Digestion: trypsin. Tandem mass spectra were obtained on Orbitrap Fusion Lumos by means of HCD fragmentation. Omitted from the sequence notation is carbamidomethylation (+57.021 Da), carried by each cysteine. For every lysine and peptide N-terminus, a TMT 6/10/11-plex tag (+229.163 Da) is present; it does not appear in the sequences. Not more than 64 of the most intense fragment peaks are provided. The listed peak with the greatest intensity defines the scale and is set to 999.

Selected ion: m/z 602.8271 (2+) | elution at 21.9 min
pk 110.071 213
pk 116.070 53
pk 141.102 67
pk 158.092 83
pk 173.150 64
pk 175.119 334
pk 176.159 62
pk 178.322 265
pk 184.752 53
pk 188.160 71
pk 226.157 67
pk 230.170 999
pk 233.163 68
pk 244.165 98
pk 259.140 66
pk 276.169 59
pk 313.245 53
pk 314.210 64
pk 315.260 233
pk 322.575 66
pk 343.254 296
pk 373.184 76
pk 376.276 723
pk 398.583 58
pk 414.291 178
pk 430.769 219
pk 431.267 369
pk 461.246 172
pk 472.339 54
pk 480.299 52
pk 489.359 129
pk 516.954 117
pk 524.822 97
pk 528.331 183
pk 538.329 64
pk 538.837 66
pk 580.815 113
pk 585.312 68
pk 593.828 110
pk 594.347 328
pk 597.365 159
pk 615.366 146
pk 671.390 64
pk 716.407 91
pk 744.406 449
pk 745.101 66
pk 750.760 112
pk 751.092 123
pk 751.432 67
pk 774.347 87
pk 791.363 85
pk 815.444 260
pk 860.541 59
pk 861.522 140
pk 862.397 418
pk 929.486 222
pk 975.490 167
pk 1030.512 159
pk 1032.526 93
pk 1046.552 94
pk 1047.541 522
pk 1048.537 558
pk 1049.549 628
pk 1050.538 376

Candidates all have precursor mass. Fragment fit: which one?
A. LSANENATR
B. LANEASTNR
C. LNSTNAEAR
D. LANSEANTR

Option D. Count the b and y ions that match: 8 for A, 7 for B, 3 for C and 12 for D.

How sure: 0.99
Assigned peaks: {"y1-NH3": 158.092, "y1": 175.119, "intact tag": 230.170, "y2-NH3": 259.140, "y2": 276.169, "a1": 315.260, "b1": 343.254, "y3-NH3": 373.184, "b2": 414.291, "y4": 461.246, "b3": 528.331, "precursor-H2O++": 593.828, "b4": 615.366, "b5": 744.406, "y7": 791.363, "b6": 815.444, "y8": 862.397, "b7": 929.486}